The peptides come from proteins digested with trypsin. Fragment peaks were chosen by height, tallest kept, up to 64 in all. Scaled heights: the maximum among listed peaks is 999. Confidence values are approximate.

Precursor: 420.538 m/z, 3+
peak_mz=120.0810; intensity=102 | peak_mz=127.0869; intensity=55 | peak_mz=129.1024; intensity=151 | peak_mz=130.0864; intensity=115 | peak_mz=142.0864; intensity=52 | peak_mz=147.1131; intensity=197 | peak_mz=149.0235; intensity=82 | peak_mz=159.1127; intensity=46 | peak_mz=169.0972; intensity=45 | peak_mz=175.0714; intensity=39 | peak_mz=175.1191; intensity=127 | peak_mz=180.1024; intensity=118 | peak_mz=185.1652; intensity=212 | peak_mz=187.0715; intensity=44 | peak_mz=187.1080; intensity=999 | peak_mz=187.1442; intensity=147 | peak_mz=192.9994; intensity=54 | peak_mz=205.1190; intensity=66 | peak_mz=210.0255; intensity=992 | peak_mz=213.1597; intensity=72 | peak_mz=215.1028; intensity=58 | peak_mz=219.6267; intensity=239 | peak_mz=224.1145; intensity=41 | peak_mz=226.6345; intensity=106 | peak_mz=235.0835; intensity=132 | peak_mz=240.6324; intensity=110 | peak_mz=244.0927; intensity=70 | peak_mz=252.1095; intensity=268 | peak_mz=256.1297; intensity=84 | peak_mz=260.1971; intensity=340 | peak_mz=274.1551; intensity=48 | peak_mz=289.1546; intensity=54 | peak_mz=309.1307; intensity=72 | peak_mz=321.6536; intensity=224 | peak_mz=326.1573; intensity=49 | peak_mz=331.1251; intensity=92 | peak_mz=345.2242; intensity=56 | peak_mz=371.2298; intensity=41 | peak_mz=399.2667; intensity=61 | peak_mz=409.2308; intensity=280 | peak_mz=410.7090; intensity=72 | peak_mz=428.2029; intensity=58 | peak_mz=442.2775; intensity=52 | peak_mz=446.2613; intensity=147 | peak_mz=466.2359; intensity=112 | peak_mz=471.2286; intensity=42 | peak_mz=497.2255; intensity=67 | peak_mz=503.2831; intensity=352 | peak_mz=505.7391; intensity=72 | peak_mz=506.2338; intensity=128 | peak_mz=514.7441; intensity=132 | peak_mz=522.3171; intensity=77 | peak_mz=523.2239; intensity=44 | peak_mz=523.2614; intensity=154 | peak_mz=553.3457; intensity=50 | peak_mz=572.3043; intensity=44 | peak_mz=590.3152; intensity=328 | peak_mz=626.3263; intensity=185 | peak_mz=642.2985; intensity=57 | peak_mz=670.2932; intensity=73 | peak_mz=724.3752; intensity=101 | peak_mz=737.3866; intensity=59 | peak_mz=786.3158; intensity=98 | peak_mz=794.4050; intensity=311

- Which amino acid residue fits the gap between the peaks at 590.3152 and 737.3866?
  That is a gap of 147.0714, so it matches phenylalanine (F) (residue mass 147.0684).

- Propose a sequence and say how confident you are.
  DVNHGFSGGEIK - very high, 99%

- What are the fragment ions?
  147.1131 y1 +K, 260.1971 y2 +I, 446.2613 y4 +GE, 503.2831 y5 +G, 590.3152 y6 +S, 737.3866 y7 +F, 794.4050 y8 +G, 466.2359 y9++ +H, 523.2614 y10++ +N, 215.1028 b2 +DV, 523.2239 b5 +NHG, 670.2932 b6 +F, 129.1024 y1-H2O, 130.0864 y1-NH3, 371.2298 y3-H2O, 572.3043 y6-H2O, 514.7441 y10-NH3++, 187.1080 a2, 642.2985 a6, 187.0715 internal GE, 224.1145 internal NH-CO, 244.0927 internal GGE, 252.1095 internal NH, 309.1307 internal NHG, 331.1251 internal SGGE, 120.0810 imm(F)

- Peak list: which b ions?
  b2, b5 and b6.

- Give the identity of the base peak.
  mz=187.1080; ion=a2; description=the first 2 residues (DV), charge 1+, minus CO